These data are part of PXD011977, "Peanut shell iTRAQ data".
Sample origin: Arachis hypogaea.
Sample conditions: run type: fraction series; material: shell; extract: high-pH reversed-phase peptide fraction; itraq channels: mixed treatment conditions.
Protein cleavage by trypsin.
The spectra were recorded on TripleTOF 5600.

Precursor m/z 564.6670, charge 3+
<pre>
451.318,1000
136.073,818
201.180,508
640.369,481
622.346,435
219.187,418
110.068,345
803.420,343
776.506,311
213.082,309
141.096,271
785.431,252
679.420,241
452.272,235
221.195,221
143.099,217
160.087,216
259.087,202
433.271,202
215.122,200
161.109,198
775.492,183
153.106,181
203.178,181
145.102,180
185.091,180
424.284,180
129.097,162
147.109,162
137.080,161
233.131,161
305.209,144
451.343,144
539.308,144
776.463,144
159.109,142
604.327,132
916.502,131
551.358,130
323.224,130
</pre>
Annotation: 451.32 y1 +K[+304.2054]; 679.42 y3 +DI; 776.46 y4 +P; 452.27 b1 +[+304.2054]-F; 539.31 b2 +S; 640.37 b3 +T; 803.42 b4 +Y; 916.50 b5 +L; 622.35 b3-H2O; 424.28 a1; 136.07 immonium Y; 305.21 whole tag
Call: [+304.2054]-FSTYLPDIK[+304.2054]
Confidence in the match: 60%
Alternative assignments: [+304.2054]-FSTYLPDLK[+304.2054] [40%]
These differ only by I and L, which have the same mass.
Observed mass: 1690.979 Da